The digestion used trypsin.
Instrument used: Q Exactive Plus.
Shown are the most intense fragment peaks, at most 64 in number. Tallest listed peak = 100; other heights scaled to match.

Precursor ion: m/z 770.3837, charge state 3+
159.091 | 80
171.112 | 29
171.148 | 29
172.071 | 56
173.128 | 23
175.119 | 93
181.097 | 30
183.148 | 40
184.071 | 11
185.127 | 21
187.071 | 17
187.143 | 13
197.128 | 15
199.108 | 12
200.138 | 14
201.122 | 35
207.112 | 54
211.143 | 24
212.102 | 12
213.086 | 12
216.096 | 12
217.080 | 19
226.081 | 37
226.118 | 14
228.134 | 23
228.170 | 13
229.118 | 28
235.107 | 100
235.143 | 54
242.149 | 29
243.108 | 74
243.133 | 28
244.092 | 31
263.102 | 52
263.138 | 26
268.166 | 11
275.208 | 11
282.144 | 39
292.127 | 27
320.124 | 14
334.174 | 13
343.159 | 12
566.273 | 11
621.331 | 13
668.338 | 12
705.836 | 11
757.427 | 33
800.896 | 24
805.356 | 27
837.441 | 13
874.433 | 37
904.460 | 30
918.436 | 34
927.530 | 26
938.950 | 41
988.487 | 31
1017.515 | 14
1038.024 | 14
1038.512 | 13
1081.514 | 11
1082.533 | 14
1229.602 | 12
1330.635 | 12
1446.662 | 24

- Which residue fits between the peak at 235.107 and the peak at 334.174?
  Delta = 99.067; match: valine (V) (residue mass 99.068).

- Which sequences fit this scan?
  1. AYVVEFPDREAQPWFAVER (confident, 99%)

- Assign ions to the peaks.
  159.091: W immonium | 175.119: y1 | 207.112: a2 | 235.107: b2 | 334.174: b3 | 621.331: y5 | 800.896: y13^2 | 874.433: y14^2 | 904.460: y7 | 918.436: b15^2 | 938.950: y15^2 | 988.487: y16^2 | 1038.024: y17^2